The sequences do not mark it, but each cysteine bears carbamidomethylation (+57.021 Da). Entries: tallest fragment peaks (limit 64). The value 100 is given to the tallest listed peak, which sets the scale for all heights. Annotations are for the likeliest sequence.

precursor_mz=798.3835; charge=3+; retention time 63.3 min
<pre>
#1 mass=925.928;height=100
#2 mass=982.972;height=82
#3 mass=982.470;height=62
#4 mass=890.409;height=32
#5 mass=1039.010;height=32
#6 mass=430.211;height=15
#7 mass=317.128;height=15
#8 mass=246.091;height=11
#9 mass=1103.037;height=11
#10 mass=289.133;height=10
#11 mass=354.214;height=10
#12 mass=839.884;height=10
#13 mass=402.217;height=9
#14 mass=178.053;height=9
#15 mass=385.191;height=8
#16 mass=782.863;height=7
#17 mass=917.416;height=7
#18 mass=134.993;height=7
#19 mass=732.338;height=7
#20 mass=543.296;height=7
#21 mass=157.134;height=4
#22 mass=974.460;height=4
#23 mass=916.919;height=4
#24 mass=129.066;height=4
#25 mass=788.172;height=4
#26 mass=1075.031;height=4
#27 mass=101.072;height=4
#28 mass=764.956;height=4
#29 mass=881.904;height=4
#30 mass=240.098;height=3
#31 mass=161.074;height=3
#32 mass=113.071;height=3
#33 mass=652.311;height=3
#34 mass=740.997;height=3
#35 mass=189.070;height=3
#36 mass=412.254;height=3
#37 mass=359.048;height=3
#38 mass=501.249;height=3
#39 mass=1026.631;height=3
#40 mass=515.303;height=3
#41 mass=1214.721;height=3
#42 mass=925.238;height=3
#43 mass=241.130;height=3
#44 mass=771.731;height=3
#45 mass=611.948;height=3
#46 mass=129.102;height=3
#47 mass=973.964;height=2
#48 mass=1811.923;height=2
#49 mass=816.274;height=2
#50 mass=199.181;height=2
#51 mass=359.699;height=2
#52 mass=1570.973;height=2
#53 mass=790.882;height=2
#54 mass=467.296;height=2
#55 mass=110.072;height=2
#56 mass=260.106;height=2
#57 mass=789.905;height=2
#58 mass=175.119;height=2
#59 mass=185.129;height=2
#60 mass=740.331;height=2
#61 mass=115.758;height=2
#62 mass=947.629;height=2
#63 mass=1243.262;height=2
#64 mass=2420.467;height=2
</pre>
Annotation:
- 925.93: y16++
- 982.97: y17++ M+1
- 982.47: y17++
- 890.41: y15++
- 1039.01: y18++
- 430.21: b5+
- 317.13: b4+
- 246.09: b3+
- 1103.04: y20++
- 289.13: a4+
- 839.88: y14++
- 402.22: a5+
- 782.86: y13++
- 917.42: y16-NH3++
- 732.34: y12++
- 543.30: b6+
- 157.13: internal-AL-CO
- 974.46: y17-NH3++ M+1
- 916.92: y16-H2O++
- 129.07: internal-GA
- 101.07: internal-GA-CO
- 161.07: a2+
- 189.07: b2+
- 515.30: a6+
- 973.96: y17-NH3++
- 260.11: internal-MGA
- 175.12: y1+
- 185.13: internal-AL
Ranking:
1) GMGALIATNTTENSTREEVNER | highly likely
Elemental formula: C95H161N31O39S
Bond coverage: 10 of 21
Stretches of unproven order: G1-M2, T11-E21

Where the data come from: Organism(s): Homo sapiens. Conditions of this sample: strain: U2OS; material: cells; method: Q Exactive HF. Proteins were cut into peptides with trypsin. Fragment ions were generated by HCD.